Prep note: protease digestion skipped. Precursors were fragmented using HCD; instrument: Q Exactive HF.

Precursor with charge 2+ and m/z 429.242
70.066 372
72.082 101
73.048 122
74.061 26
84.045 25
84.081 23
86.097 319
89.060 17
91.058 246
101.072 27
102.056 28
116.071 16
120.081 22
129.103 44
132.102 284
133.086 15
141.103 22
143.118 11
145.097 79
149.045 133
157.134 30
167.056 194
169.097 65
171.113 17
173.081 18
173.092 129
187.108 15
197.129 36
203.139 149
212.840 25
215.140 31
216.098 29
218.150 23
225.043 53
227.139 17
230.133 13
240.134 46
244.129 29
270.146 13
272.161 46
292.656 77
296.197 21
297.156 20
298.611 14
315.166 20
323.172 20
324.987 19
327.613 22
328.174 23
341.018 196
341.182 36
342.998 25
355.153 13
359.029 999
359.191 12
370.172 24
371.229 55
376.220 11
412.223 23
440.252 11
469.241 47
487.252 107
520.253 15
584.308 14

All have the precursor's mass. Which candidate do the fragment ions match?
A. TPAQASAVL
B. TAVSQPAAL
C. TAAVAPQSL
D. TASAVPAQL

Choice B (TAVSQPAAL). b and y ions matched to peaks: 3 for A, 8 for B, 3 for C and 2 for D.

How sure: secure, 99%
Fragment ions: 70.07 -> imm P, 86.10 -> imm L/I, 132.10 -> y1, 203.14 -> y2, 173.09 -> b2, 487.25 -> b5, 72.08 -> imm V, 145.10 -> a2, 371.23 -> y4, 469.24 -> b5-H2O, 240.13 -> int PAA, 272.16 -> b3, 341.18 -> b4-H2O, 101.07 -> imm Q, 74.06 -> a1, 84.05 -> imm Q-NH3, 412.22 -> int VSQP, 315.17 -> int VSQ, 297.16 -> int QPA, 584.31 -> b6, 359.19 -> b4